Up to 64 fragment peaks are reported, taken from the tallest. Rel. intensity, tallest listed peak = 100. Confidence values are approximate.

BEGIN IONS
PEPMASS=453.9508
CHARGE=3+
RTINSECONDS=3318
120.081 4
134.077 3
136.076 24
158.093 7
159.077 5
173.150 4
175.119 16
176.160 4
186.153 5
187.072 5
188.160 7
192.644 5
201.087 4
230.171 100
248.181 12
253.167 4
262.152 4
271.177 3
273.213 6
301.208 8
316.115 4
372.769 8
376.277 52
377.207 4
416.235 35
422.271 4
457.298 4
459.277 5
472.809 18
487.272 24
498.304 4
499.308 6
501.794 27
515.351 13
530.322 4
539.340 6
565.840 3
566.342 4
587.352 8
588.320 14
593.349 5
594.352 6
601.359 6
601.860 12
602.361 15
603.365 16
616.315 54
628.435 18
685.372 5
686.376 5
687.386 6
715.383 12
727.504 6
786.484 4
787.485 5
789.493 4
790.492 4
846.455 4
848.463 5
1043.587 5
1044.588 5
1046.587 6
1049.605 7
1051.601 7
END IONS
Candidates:
* (+229.16)-ADAEVLRK(+229.16)	99%
Modifications: a TMT 6/10/11-plex tag on the N-terminus and a TMT 6/10/11-plex tag on K8
Theoretical neutral mass: 1358.8287 Da
Precursor mass error: +1.3 ppm
Matched intensity: 56%
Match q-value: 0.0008
Organism: Mus musculus
Order not shown by the fragments: L6-R7
Identified fragments:
376.277: y1
372.769: y4^2+
472.809: y6^2+
530.322: y7^2+
301.208: b1
416.235: b2
487.272: b3
616.315: b4
715.383: b5
515.351: y2-NH3
628.435: y3-NH3
727.504: y4-NH3
273.213: a1
459.277: a3
588.320: a4
687.386: a5
316.115: int. DAE
498.304: int. EVLR
230.171: cleaved tag

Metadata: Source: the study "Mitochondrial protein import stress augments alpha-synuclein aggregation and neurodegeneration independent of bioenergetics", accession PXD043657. Organism of origin: Mus musculus. Recorded for this sample: material: spinal cord, Triton X-100 insoluble fraction; extract: 0.5% Triton X-100 insoluble fraction. Proteolysis was carried out with trypsin. MS instrument: Orbitrap Fusion Lumos.